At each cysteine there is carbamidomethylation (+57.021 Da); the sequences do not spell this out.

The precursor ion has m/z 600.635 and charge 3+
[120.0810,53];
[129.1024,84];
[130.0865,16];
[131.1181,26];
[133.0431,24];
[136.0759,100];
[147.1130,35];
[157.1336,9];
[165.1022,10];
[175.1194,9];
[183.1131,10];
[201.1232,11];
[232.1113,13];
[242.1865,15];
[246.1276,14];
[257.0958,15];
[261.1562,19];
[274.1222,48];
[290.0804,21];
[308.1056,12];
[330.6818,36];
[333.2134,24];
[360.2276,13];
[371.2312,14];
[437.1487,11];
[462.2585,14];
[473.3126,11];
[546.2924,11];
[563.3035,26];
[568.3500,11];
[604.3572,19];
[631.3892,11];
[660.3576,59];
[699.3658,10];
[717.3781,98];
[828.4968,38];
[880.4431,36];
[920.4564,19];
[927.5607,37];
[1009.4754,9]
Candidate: LKELFCEYGPTESVK
Posterior probability: 99%
Monoisotopic mass: 1798.8811 Da
Explained peaks: 136.08: Imm-Y, 717.38: y7, 129.10: y1-H2O, 660.36: y6, 120.08: Imm-F, 880.44: y8, 330.68: y6²⁺, 147.11: y1, 563.30: y5, 333.21: y3, 133.04: Imm-C(cam), 290.08: internal CE, 920.46: b7, 130.09: y1-NH3, 242.19: b2, 462.26: y4, 371.23: b3, 308.11: internal FC, 437.15: internal FCE, 699.37: y7-H2O, 1009.48: y9

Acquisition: Conditions of this sample: run type: standard. Fragmentation method: HCD. The peptides are synthetic standards.